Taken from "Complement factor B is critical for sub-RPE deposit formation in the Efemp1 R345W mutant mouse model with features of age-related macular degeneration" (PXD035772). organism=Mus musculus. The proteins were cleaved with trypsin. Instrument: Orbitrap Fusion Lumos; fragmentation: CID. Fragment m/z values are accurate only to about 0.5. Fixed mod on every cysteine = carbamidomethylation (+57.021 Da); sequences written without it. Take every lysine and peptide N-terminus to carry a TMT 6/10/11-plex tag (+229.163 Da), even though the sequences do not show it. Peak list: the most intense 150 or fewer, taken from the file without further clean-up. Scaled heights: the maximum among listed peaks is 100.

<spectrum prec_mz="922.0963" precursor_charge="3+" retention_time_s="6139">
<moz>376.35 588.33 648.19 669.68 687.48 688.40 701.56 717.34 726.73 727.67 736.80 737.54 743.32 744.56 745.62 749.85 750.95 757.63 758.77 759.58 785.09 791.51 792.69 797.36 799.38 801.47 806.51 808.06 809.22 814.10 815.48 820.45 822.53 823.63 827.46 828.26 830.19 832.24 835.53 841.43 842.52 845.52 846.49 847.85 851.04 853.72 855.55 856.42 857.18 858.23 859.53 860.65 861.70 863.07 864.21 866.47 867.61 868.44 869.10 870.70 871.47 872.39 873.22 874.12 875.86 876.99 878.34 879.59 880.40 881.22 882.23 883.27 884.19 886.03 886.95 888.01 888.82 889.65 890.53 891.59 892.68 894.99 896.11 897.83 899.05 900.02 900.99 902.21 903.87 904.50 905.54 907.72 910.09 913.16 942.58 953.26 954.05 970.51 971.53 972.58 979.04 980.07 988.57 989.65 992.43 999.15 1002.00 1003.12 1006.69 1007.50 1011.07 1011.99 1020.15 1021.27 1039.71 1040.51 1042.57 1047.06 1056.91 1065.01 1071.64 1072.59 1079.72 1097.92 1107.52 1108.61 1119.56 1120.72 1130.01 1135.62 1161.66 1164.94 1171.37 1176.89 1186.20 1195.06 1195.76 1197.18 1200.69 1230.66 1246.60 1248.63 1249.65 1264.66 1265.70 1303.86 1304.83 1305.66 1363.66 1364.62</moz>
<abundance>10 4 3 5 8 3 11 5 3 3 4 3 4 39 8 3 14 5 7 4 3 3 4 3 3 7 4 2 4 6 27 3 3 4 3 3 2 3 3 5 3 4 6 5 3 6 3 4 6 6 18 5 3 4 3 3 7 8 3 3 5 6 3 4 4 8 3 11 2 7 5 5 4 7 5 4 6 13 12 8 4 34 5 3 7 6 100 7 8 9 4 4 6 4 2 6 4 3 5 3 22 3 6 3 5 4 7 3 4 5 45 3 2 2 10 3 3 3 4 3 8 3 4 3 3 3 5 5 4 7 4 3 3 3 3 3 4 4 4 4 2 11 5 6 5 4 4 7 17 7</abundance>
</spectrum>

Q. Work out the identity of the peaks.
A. 376.35 (y1 +K), 687.48 (y4 +PTL), 744.56 (y5 +G), 859.53 (y6 +D), 1135.62 (y8 +M[+15.9949]E), 1264.66 (y9 +E), 701.56 (y10 2+ +H), 588.33 (b4), 717.34 (b5 +E), 846.49 (b6 +E), 1119.56 (b8 +CL), 1248.63 (b9 +E), 1363.66 (b10 +D), 750.95 (b11 2+ +H), 815.48 (b12 2+ +E), 1011.07 (b15 2+ +M[+15.9949]ED), 1039.71 (b16 2+ +G), 688.40 (y4 iso1), 745.62 (y5 iso1), 860.65 (y6 iso1), 1249.65 (b9 iso1), 1265.70 (y9 iso1), 1364.62 (b10 iso1)

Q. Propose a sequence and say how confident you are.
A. AASEEECLEDHEM[+15.9949]EDGPTLK - near certain, 99%

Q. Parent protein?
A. Isoform 3 of Titin (Ttn, A2ASS6-3), residues 4670 to 4689.